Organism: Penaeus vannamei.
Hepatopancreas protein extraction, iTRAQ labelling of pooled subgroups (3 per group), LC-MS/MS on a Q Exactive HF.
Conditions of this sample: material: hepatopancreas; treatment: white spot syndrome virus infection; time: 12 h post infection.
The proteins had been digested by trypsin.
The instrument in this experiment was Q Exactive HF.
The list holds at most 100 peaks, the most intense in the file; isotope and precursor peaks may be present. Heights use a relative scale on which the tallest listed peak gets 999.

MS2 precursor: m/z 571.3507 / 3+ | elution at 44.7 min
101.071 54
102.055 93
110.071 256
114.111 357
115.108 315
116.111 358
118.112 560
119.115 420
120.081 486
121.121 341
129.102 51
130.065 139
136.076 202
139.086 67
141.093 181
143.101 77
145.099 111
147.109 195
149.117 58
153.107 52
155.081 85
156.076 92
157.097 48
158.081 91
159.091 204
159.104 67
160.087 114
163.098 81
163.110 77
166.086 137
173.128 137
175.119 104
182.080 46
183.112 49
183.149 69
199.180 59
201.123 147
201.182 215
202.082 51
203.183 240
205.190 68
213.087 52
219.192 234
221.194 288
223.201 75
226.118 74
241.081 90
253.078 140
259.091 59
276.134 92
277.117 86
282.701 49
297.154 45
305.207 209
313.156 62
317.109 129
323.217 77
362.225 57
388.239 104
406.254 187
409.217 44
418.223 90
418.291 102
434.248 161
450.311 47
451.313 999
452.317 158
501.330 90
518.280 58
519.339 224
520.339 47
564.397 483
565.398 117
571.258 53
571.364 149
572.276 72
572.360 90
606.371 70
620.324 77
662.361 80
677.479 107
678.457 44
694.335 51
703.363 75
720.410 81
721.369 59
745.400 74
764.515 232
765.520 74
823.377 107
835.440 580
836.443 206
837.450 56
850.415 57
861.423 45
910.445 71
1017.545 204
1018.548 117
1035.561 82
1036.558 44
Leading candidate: (+304.21)-TISNDISLLK(+304.21) (0.50); or (+304.21)-TLSNDISLLK(+304.21) (0.50)
Precursor neutral mass: 1711.030 Da
Peak annotations, taking the likeliest candidate: y_1 at 451.31 | y_2 at 564.40 | y_2^2+ at 282.70 | y_3 at 677.48 | y_4 at 764.52 | b_1 at 406.25 | b_2 at 519.34 | b_3 at 606.37 | b_4 at 720.41 | b_5 at 835.44 | b_7 at 1035.56 | b_2-H2O at 501.33 | b_7-H2O at 1017.55 | int SND at 317.11 | cleaved tag at 305.21 | reporter ion at 114.11 | reporter ion at 115.11 | reporter ion at 116.11 | reporter ion at 118.11 | reporter ion at 119.12 | reporter ion at 121.12 | y_1 isotope at 452.32 | b_2 isotope at 520.34 | y_2 isotope at 565.40 | y_4 isotope at 765.52 | b_5 isotope at 836.44 | b_5 2nd isotope at 837.45 | b_7-H2O isotope at 1018.55 | b_7 isotope at 1036.56